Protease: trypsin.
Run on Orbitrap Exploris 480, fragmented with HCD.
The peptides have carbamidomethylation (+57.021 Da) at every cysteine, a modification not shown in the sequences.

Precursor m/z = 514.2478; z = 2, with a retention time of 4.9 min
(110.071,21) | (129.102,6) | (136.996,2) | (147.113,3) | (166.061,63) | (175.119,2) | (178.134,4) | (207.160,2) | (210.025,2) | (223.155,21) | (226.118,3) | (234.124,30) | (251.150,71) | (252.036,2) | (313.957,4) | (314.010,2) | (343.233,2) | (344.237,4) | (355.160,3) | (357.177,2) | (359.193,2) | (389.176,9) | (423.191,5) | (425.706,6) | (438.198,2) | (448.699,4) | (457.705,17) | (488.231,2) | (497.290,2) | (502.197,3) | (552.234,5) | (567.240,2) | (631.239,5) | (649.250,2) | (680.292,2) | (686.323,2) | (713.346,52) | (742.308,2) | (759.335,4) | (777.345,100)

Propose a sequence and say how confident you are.
IHPQEM[+15.9949]EK 0.99

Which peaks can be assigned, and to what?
{"H immonium": 110.07, "y1-H2O": 129.10, "y1": 147.11, "a2": 223.16, "internal-PQ": 226.12, "b2": 251.15, "internal-PQE": 355.16, "y6-CH4SO++": 357.18, "y3-CH4SO": 359.19, "y6++": 389.18, "y3": 423.19, "y7-CH4SO++": 425.71, "y7-H2O++": 448.70, "y7++": 457.71, "internal-PQEM[+15.9949]": 502.20, "y4": 552.23, "internal-PQEM[+15.9949]E": 631.24, "y5": 680.29, "y6-CH4SO": 713.35, "y6-H2O": 759.34, "y6": 777.35}